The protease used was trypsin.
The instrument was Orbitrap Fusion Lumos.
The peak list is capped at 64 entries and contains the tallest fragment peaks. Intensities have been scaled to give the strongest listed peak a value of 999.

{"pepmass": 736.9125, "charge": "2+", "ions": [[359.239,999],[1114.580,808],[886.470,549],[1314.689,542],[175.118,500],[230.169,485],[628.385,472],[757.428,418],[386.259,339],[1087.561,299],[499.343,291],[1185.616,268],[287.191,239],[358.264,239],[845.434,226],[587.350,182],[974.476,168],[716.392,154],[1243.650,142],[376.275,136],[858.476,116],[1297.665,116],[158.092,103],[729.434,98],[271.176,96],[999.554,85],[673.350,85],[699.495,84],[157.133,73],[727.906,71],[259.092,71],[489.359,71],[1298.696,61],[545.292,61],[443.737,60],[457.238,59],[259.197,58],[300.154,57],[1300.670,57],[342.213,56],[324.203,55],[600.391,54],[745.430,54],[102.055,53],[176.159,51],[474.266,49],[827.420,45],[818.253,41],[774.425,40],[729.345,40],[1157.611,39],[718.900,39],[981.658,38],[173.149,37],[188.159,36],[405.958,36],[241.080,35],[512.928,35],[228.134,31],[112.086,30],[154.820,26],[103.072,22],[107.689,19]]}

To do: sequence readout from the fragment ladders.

With a charge of 2+, the precursor at m/z 736.9125 amounts to 1471.810 Da as a neutral molecule.

y ions, from the C-terminus, starting at water plus a proton (19.018):
y1 175.118: +156.100 = R
y3 359.239: +184.121 = a gap (could be A + L/I, in either order)
y4 474.266: +115.027 = D
y5 587.350: +113.084 = L/I
y6 716.392: +129.042 = E
y7 845.434: +129.042 = E
y8 974.476: +129.042 = E
y9 1087.561: +113.085 = L/I
Last y -> MH+ (whole peptide): 385.26 = a gap (could be R, or G + V, after taking off the terminal +229.16, in either order)

The b series goes from the N-terminus, and its starting value is a proton (1.007):
b1 287.191: +286.184 = G with the terminal +229.16
b2 386.259: +99.068 = V
b3 499.343: +113.084 = L/I
b4 628.385: +129.042 = E
b5 757.428: +129.043 = E
b6 886.470: +129.042 = E
b7 999.554: +113.084 = L/I
b8 1114.580: +115.026 = D
b9 1185.616: +71.036 = A
b10 1298.696: +113.080 = L/I
From the last b ion to the whole peptide (MH+ - H2O): 156.11 = R

The peptide comes out as (tmt)-GVLEEELDAIR, calculated mass 1471.809 Da. Note that the steps do not separate L from I.

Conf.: near certain
What each peak is: 359.24 y3+ | 1114.58 b8+ | 886.47 b6+ | 175.12 y1+ | 230.17 cleaved tag | 628.39 b4+ | 757.43 b5+ | 386.26 b2+ | 1087.56 y9+ | 499.34 b3+ | 1185.62 b9+ | 287.19 b1+ | 358.26 a2+ | 845.43 y7+ | 587.35 y5+ | 974.48 y8+ | 716.39 y6+ | 858.48 a6+ | 158.09 y1-NH3+ | 729.43 a5+ | 271.18 y2-NH3+ | 999.55 b7+ | 727.91 parent-H2O++ | 259.09 internal EE | 1298.70 b10+ | 457.24 y4-NH3+ | 259.20 a1+ | 300.15 internal LDA | 342.21 y3-NH3+ | 600.39 a4+ | 102.06 imm E | 474.27 y4+ | 827.42 y7-H2O+ | 241.08 internal EE-H2O | 112.09 imm R-NH3